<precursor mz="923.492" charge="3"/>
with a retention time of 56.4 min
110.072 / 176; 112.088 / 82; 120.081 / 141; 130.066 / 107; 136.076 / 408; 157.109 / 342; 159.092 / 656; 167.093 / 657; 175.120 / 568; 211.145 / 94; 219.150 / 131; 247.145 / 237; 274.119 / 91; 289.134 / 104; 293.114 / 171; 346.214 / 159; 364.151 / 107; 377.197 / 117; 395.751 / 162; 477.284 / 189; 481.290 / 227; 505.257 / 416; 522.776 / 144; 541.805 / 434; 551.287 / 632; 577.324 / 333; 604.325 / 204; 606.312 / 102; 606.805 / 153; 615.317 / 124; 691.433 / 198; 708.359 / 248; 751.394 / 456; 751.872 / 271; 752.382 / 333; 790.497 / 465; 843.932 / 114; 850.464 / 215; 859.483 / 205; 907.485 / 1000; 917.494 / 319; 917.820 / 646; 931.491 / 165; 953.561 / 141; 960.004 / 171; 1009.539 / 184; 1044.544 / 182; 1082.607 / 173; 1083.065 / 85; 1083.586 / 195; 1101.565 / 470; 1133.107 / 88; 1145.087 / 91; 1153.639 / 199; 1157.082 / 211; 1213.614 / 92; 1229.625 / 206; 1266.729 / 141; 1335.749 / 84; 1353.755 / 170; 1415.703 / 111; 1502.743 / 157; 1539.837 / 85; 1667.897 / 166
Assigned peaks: 110.072 Imm-H; 112.088 Imm-R-NH3; 120.081 Imm-F; 136.076 Imm-Y; 157.109 y1-H2O; 159.092 Imm-W; 175.120 y1; 211.145 PL internal; 219.150 VF-CO internal; 247.145 VF internal; 274.119 SW internal; 289.134 y2-NH3; 293.114 YE internal; 346.214 b7(2+); 364.151 YEA internal; 377.197 y3; 395.751 b8(2+); 477.284 b9(2+); 481.290 b5; 505.257 y5; 541.805 b10(2+); 551.287 y10(2+); 577.324 b11(2+); 604.325 y6; 606.805 y11-NH3(2+); 615.317 y11(2+); 691.433 b7; 708.359 y12(2+); 751.394 y7; 751.872 y13(2+); 790.497 b8; 843.932 y15(2+); 850.464 y8; 907.485 y9; 917.494 precursor-H2O(3+); 917.820 precursor-NH3(3+); 931.491 b16(2+); 953.561 b9; 960.004 b17(2+); 1009.539 b18(2+); 1082.607 b10; 1083.065 b19(2+); 1101.565 y10; 1153.639 b11; 1229.625 y11; 1266.729 b12; 1335.749 b13-H2O; 1353.755 b13; 1415.703 y12; 1502.743 y13; 1539.837 b14; 1667.897 b15
Likeliest peptide: RPAGVPLVYEALSWQH[Carbamidomethyl]GVFVGAAMR (probable)
Mods: carbamidomethylation on H16 | Molecular formula: C127H194N36O32S | Calculated monoisotopic mass: 2767.4381 Da | Matched intensity: 84% | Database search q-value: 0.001 | Protein's organism: Homo sapiens | Precursor neutral mass: 2767.454 Da | Order not shown by the fragments: R1-V5, P6-L7, G21-A22, A23-M24

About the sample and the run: The sample was sourced from Homo sapiens. Protein cleavage by trypsin. Spectra from Q Exactive, fragmentation method HCD.